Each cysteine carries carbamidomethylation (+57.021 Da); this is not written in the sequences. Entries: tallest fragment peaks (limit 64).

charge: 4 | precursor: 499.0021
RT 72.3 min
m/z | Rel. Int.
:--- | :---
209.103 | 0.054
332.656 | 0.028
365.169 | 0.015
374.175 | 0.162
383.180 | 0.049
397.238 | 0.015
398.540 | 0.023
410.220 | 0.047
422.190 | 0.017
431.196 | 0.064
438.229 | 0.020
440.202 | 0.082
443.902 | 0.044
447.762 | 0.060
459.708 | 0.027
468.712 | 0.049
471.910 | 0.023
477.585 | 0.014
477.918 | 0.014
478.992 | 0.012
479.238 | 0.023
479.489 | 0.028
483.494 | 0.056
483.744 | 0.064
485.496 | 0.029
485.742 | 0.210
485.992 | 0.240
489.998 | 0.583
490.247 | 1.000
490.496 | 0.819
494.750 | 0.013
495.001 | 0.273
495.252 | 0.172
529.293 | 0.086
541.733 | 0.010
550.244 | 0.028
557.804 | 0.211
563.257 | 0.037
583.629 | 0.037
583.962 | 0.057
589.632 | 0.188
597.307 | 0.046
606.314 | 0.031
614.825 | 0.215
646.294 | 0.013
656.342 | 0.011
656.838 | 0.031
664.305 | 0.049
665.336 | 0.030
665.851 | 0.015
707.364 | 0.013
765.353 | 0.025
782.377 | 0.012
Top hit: AHPDAATTNGYTPLHISAR [0.90]
Modifications: none
Explained intensity: 27%
Bonds covered: 8 of 18
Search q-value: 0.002
From protein: Ankyrin-2 (Ank2, Q8C8R3)
Position in protein: 521-539
Specificity: one end was not made by the enzyme
Stretches of unproven order: A1-H2, P3-A6, P13-R19
Marked peaks: 397.24 = y7^2, 447.76 = y8^2, 529.29 = y9^2, 557.80 = y10^2, 614.83 = y11^2, 410.22 = y11^3, 443.90 = y12^3, 477.59 = y13^3, 209.10 = b2, 563.26 = b6, 664.31 = b7, 332.66 = b7^2, 765.35 = b8, 383.18 = b8^2, 440.20 = b9^2, 468.71 = b10^2, 550.24 = b11^2, 606.31 = y11-NH3^2, 656.34 = y12-H2O^2, 656.84 = y12-NH3^2, 707.36 = y13-NH3^2, 646.29 = b7-H2O, 374.18 = b8-H2O^2, 431.20 = b9-H2O^2, 459.71 = b10-H2O^2, 541.73 = b11-NH3^2, 494.75 = precursor-NH3^4, 477.92 = y13^3 M+1

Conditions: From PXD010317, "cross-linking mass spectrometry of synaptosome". The sample was taken from Mus musculus. Protein digestion was performed with trypsin. Mass spectrometer LTQ Orbitrap Elite, fragmentation CID.